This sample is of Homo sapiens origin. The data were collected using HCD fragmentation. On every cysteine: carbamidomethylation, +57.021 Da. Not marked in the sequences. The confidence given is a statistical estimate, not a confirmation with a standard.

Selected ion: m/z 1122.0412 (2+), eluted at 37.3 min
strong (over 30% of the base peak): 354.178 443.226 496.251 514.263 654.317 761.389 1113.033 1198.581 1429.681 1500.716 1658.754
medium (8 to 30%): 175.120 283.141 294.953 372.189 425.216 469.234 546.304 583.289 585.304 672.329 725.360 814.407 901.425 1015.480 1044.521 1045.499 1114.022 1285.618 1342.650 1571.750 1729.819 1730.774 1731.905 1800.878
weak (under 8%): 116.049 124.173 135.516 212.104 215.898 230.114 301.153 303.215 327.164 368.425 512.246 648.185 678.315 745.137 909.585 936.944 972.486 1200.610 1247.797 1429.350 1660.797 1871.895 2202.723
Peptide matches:
  AAASAAAASAASGSPGPGEGSAGGEKR 99%
Molecular formula: C89H147N31O37 | Calculated mass: 2242.0574 Da | Error: +4.6 ppm | Intensity explained: 82% | Bond coverage: 17 of 26
Annotated peaks: {"1198.581": "y13+", "1113.033": "prec-H2O++", "1429.681": "y16+", "1658.754": "y19+", "654.317": "b9-H2O+", "514.263": "b7+", "443.226": "b6+", "1500.716": "y17+", "761.389": "y8+", "496.251": "b7-H2O+", "354.178": "b5-H2O+", "425.216": "b6-H2O+", "1729.819": "y20+", "175.120": "y1+", "1342.650": "y15+", "1044.521": "y11+", "1571.750": "y18+", "283.141": "b4-H2O+", "725.360": "b10-H2O+", "372.189": "b5+", "585.304": "b8+", "672.329": "b9+", "901.425": "b12+", "1045.499": "b14+", "546.304": "y5+", "814.407": "b11+", "1800.878": "y21+", "1015.480": "y24++", "1285.618": "y14+", "301.153": "b4+", "303.215": "y2+", "1871.895": "y22+", "230.114": "int AAS", "212.104": "int GPG"}